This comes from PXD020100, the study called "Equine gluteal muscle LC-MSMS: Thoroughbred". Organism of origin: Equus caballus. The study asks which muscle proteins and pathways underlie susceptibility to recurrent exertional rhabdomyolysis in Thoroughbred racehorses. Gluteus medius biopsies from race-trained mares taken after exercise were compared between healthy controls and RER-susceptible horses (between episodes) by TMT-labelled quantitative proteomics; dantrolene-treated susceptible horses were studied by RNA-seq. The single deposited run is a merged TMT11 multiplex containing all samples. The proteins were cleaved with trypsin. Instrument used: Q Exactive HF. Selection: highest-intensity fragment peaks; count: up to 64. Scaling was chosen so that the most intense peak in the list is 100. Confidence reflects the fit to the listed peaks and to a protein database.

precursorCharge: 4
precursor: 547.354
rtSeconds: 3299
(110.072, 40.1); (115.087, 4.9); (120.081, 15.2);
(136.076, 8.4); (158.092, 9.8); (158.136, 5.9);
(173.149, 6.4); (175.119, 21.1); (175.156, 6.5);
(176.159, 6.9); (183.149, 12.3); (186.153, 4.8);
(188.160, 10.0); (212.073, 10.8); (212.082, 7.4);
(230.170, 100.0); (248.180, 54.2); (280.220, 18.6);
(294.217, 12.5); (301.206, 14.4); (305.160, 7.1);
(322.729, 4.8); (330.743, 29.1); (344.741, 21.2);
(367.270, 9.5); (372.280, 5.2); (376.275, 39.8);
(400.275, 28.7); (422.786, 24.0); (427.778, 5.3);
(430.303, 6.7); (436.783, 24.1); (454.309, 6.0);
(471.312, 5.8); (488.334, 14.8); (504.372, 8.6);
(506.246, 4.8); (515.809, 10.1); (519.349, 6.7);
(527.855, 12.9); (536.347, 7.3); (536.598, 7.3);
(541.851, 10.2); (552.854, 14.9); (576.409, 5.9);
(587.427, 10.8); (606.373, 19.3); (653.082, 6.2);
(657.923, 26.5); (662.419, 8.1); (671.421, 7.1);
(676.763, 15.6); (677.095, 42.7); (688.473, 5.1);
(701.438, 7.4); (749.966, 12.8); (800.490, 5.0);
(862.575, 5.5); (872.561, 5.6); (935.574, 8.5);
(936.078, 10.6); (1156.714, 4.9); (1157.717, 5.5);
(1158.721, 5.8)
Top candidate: [TMT6plex]-K[TMT6plex]TPSPIELEK[TMT6plex]K[TMT6plex] (very strong)
PTMs: a TMT 6/10/11-plex tag on the N-terminus, a TMT 6/10/11-plex tag on K1, a TMT 6/10/11-plex tag on K10 and a TMT 6/10/11-plex tag on K11
Molecular formula: C89[13C]16H180N18[15N]4O26
Calculated monoisotopic mass: 2185.3857 Da
Share of listed intensity explained: 41%
Cleavages seen: 9 of 10
Protein: Titin (TTN, A0A5F5PKC5)
Measured neutral mass: 2185.387 Da
Residues the ladder does not order: P5-I6
Matched peaks: 230.170: intact tag | 294.217: b1^2 | 344.741: b2^2 | 367.270: y2^2 | 376.275: y1 | 422.786: y3-H2O^2 | 427.778: b4-H2O^2 | 436.783: b4^2 | 488.334: y4^2 | 541.851: b6^2 | 552.854: y5^2 | 587.427: b1 | 606.373: b7^2 | 657.923: y7^2 | 688.473: b2 | 701.438: y8^2 | 749.966: y9^2 | 800.490: y10^2 | 862.575: y3 | 872.561: b4